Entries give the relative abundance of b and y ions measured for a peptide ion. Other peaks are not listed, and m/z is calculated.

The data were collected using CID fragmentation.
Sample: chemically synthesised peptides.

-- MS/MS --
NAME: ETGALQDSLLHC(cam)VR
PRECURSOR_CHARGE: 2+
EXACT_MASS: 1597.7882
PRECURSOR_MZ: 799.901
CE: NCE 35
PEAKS
274.187		40 "y2"
288.119		10 "b3"
359.156		30 "b4"
434.218		440 "y3"
442.742		20 "y7 2+"
472.240		40 "b5"
564.285		90 "y9 2+"
571.277		1000 "y4"
583.296		20 "b11 2+"
600.299		40 "b6"
620.827		250 "y10 2+"
656.346		140 "y11 2+"
684.361		880 "y5"
715.326		140 "b7"
735.380		320 "y13 2+"
884.477		800 "y7"
915.442		50 "b9"
999.504		730 "y8"
1028.526		100 "b10"
1127.563		590 "y9"
1165.585		250 "b11"
1240.647		190 "y10"
1325.615		60 "b12"
1368.705		40 "y12"
1424.684		130 "b13"

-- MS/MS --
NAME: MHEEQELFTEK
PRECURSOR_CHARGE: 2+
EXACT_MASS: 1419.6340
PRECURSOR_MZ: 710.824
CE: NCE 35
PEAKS
269.107		350 "b2"
276.155		30 "y2"
377.203		110 "y3"
398.149		140 "b3"
524.271		140 "y4"
527.192		70 "b4"
637.356		140 "y5"
637.772		10 "b10 2+"
645.304		520 "y10 2+"
655.250		70 "b5"
766.398		80 "y6"
784.293		70 "b6"
894.457		130 "y7"
897.377		140 "b7"
1023.499		320 "y8"
1044.446		160 "b8"
1145.493		50 "b9"
1152.542		1000 "y9"
1274.536		60 "b10"
1289.601		30 "y10"

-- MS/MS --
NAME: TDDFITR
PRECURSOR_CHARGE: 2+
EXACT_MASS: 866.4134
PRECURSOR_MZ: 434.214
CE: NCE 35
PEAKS
175.119		50 "y1"
217.082		370 "b2"
276.167		270 "y2"
332.109		220 "b3"
389.251		410 "y3"
479.177		120 "b4"
536.319		300 "y4"
592.261		80 "b5"
651.346		1000 "y5"
693.309		20 "b6"
766.373		70 "y6"

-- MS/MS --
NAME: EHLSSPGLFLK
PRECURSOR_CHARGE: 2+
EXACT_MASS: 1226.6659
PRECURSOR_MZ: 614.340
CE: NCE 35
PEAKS
260.197		40 "y2"
267.109		230 "b2"
380.193		290 "b3"
381.231		30 "y7 2+"
407.265		90 "y3"
467.225		50 "b4"
484.745		10 "b9 2+"
541.287		10 "b10 2+"
549.819		170 "y10 2+"
554.257		50 "b5"
577.371		20 "y5"
674.424		500 "y6"
761.456		320 "y7"
821.415		40 "b8"
848.488		1000 "y8"
961.572		830 "y9"
968.484		50 "b9"
1081.568		40 "b10"

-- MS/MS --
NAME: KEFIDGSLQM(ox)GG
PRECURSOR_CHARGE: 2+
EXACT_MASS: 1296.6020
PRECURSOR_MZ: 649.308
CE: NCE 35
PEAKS
258.145		150 "b2"
280.096		450 "y3"
389.193		40 "b7 2+"
405.213		220 "b3"
408.155		240 "y4"
445.735		10 "b8 2+"
509.764		120 "b9 2+"
518.297		980 "b4"
521.239		350 "y5"
583.282		890 "b10 2+"
608.271		300 "y6"
611.792		360 "b11 2+"
633.324		750 "b5"
665.292		430 "y7"
690.346		140 "b6"
777.378		480 "b7"
780.319		1000 "y8"
890.462		670 "b8"
893.403		340 "y9"
1018.520		980 "b9"
1040.472		150 "y10"
1165.556		30 "b10"
1169.514		20 "y11"

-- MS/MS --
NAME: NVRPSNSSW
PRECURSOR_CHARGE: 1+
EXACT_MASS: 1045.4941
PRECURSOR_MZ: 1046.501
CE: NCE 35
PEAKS
370.220		410 "b3"
467.272		10 "b4"
493.204		10 "y4"
554.305		80 "b5"
580.236		20 "y5"
668.347		140 "b6"
677.289		1000 "y6"
755.379		160 "b7"
833.390		130 "y7"
842.411		620 "b8"
932.458		250 "y8"

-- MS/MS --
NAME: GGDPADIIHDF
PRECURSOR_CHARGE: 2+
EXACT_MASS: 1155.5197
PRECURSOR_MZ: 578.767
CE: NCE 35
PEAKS
166.086		20 "y1"
230.077		70 "b3"
281.113		40 "y2"
322.674		10 "y5 2+"
327.130		20 "b4"
380.187		10 "y6 2+"
398.167		90 "b5"
418.172		250 "y3"
438.714		30 "b9 2+"
464.232		1000 "y8 2+"
496.228		60 "b10 2+"
513.194		170 "b6"
521.746		300 "y9 2+"
531.256		360 "y4"
550.256		250 "y10 2+"
626.278		330 "b7"
644.340		220 "y5"
739.362		280 "b8"
759.367		150 "y6"
830.404		70 "y7"
876.421		70 "b9"
927.457		250 "y8"
991.448		40 "b10"
1042.484		10 "y9"